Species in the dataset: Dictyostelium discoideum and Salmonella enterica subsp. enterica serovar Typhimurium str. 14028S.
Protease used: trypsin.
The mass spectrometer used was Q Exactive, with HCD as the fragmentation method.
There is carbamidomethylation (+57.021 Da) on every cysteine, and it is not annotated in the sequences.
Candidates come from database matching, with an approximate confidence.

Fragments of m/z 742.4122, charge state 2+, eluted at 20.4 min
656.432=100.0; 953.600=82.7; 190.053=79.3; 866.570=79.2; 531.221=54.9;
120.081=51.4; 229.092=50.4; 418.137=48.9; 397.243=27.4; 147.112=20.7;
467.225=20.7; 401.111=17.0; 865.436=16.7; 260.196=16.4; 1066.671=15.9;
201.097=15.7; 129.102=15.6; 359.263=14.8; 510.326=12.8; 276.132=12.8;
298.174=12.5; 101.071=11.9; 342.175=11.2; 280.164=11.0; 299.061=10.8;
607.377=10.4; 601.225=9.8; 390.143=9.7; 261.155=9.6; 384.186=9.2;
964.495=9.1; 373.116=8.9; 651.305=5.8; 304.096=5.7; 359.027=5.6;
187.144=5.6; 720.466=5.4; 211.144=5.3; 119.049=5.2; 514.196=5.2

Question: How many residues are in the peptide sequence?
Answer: The peptide is 13 residues long.

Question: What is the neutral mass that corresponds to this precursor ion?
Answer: Neutral mass = 2 × (m/z − 1.00728) = 1482.810 Da.

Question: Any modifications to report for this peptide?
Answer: Yes, this peptide carries acetylation on the N-terminus and oxidation on M1.

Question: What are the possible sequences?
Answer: [Acetyl]-M[Oxidation]NNLSPIPSIVLK
Confidence: very high, 99%

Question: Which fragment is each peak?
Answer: y1-H2O = 129.102; y1 = 147.112; b1 = 190.053; int. NN-CO = 201.097; int. PI = 211.144; int. NN = 229.092; y2 = 260.196; int. LSP-H2O = 280.164; int. LSP = 298.174; b2 = 304.096; int. NNL = 342.175; y3 = 359.263; a3 = 390.143; int. PSIV = 397.243; b3-NH3 = 401.111; b3 = 418.137; b4-CH4SO = 467.225; int. PSIVL = 510.326; b4-NH3 = 514.196; b4 = 531.221; b5-NH3 = 601.225; int. PIPSIV = 607.377; b6-CH4SO = 651.305; y6 = 656.432; y8 = 866.570; y9 = 953.600

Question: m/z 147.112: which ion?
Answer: The ion observed at m/z 147.112 is y1. It represents the last residue (K), charge 1+.

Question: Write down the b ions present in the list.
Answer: b1, b2, b3 and b4.

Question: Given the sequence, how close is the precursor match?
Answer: Error in ppm: -1.2 (calculated m/z 742.4131).